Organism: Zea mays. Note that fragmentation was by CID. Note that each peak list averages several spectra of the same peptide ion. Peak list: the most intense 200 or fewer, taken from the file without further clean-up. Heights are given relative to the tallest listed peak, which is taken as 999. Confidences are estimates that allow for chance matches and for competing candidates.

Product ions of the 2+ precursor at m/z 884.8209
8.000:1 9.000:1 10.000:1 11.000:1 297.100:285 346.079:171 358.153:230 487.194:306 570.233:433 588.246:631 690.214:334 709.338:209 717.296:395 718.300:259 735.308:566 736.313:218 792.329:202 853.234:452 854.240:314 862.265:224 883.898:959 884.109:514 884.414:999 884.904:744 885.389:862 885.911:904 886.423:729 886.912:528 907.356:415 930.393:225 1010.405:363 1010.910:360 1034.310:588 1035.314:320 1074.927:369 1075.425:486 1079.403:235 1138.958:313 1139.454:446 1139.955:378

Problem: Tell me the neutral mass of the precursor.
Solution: It is 1767.627 Da, since (m/z − 1.00728) × 2 gives that value.

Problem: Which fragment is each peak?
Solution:
297.100 → y(2)
690.214 → y(5)
862.265 → y(7)
1034.310 → y(9)
358.153 → b(3)
487.194 → b(4)
588.246 → b(5)
735.308 → b(6)
792.329 → b(7)
907.356 → b(8)
1079.403 → b(10)
570.233 → b(5)-H2O
717.296 → b(6)-H2O
346.079 → internal-DDD
718.300 → b(6)-H2O 13C
736.313 → b(6) 13C
1035.314 → y(9) 13C

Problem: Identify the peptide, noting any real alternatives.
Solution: VEEETFGDGDYDDDY 0.99

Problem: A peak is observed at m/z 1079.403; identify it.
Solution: mz=1079.403; ion=b(10); description=the first 10 residues (VEEETFGDGD), charge 1+

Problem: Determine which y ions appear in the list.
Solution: y2, y5, y7 and y9.

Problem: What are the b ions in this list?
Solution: b3, b4, b5, b6, b7, b8 and b10.